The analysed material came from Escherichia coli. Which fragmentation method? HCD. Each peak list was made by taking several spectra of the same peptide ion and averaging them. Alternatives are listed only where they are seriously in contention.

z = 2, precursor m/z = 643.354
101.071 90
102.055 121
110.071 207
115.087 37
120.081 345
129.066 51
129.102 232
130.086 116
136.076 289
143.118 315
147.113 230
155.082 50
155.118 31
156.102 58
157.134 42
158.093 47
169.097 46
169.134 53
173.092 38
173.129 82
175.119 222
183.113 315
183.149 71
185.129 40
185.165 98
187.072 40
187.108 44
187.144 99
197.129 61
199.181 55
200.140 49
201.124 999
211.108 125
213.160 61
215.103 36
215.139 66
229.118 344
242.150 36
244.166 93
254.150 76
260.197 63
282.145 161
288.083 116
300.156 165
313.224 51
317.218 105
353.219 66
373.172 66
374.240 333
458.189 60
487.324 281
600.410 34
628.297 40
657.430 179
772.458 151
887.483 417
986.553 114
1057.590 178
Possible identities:
#1 EVAVDDGILGGLK | 99%
PTMs: none; Bond coverage: 11 of 12; Source protein: Uncharacterized protein YjgR (yjgR, P39342); Organism: Escherichia coli
Ions assigned:
201.124  a2
887.483  y9
229.118  b2
374.240  y4
487.324  y5
129.102  y1-H2O
147.113  y1
657.430  y7
1057.590  y11
300.156  b3
282.145  b3-H2O
772.458  y8
211.108  b2-H2O
102.055  a1
130.086  y1-NH3
288.083  int DDG
986.553  y10
317.218  y3
260.197  y2
187.108  int VD-CO
215.103  int VD
600.410  y6